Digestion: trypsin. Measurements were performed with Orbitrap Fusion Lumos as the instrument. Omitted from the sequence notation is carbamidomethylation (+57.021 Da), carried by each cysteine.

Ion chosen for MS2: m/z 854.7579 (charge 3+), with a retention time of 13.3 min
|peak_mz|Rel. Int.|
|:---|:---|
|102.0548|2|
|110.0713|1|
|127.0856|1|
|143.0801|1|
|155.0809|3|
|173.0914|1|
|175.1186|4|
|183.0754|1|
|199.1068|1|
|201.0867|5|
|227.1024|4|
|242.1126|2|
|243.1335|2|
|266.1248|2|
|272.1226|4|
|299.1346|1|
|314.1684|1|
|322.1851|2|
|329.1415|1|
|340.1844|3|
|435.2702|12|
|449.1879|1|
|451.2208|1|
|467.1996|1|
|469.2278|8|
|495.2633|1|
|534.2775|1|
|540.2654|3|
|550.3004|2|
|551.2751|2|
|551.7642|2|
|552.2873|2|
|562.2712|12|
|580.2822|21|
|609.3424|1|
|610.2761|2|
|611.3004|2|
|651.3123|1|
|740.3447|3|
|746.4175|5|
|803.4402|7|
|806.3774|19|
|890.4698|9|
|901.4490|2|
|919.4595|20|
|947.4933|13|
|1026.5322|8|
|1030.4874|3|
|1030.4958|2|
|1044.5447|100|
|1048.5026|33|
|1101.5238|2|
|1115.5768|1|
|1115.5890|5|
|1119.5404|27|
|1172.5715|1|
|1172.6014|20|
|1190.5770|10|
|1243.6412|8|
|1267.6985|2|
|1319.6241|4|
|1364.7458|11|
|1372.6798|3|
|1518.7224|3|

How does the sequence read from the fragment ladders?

In neutral form, the 3+ precursor at m/z 854.7579 has a mass of 2561.252 Da.

y ladder, read from the C-terminal end, beginning with water plus a proton (19.018):
y1 175.1186: +156.1008 = R
y2 322.1851: +147.0665 = F
y3 435.2702: +113.0851 = L/I
y4 550.3004: +115.0302 = D
y6 746.4175: +196.1171 = a gap (could be P + V, in either order)
y7 803.4402: +57.0227 = G
y8 890.4698: +87.0296 = S
y9 947.4933: +57.0235 = G
y10 1044.5447: +97.0514 = P
y11 1115.5890: +71.0443 = A
y12 1172.6014: +57.0124 = G
y13 1243.6412: +71.0398 = A
y14 1372.6798: +129.0386 = E
MH+ minus the last y ion: 1189.58 = a gap of unknown composition

We read the b series from the N-terminus, starting from a proton (1.007):
b2 266.1248: +265.1175 = a gap (could be H + Q, in either order)
b4 467.1996: +201.0748 = a gap (could be N + S, in either order)
b5 580.2822: +113.0826 = L/I
b7 806.3774: +226.0952 = a gap (could be E + P, in either order)
b8 919.4595: +113.0821 = L/I
b9 1048.5026: +129.0431 = E
b10 1119.5404: +71.0378 = A
b11 1190.5770: +71.0366 = A
b12 1319.6241: +129.0471 = E
b? 1518.7224: +199.0983 = a gap (could be A + Q, in either order)

Partial sequence: <gap 265.1175><gap 201.0748>L<gap 226.0952>LEAAEAGAPGSG<gap 196.1171>DLFR. L is written for L/I.

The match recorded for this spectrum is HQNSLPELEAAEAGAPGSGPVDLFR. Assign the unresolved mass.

265.1175: HQ, 265.117 by calculation
201.0748: NS, 201.075 by calculation
226.0952: PE, 226.095 by calculation
196.1171: PV, 196.121 by calculation
Peptide mass: 2561.251 Da (calculated).

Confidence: secure
Peaks accounted for: immonium E at 102.0548, immonium H at 110.0713, internal PG-CO at 127.0856, internal AA at 143.0801, internal PG at 155.0809, internal EA-CO at 173.0914, y1 at 175.1186, internal EA-H2O at 183.0754, internal PE-CO at 199.1068, internal EA at 201.0867, internal PE at 227.1024, internal PGS at 242.1126, internal EL at 243.1335, b2 at 266.1248, internal EAA at 272.1226, internal PGSG at 299.1346, internal LEA at 314.1684, y2 at 322.1851, internal LPE at 340.1844, y3 at 435.2702, b4-H2O at 449.1879, b4 at 467.1996, internal PELE at 469.2278, internal PELEA at 540.2654, y4 at 550.3004, b10-NH3 2+ at 551.7642, a5 at 552.2873, b5-H2O at 562.2712, b5 at 580.2822, internal PELEAA at 611.3004, b12-H2O 2+ at 651.3123, y6 at 746.4175, y7 at 803.4402, b7 at 806.3774, y8 at 890.4698, b8-H2O at 901.4490, b8 at 919.4595, y9 at 947.4933, y10-H2O at 1026.5322, b9-H2O at 1030.4958, y10 at 1044.5447, b9 at 1048.5026, b10-H2O at 1101.5238, y11 at 1115.5890, b10 at 1119.5404, b11-H2O at 1172.5715, y12 at 1172.6014, b11 at 1190.5770, y13 at 1243.6412, b12 at 1319.6241, y14 at 1372.6798, b15 at 1518.7224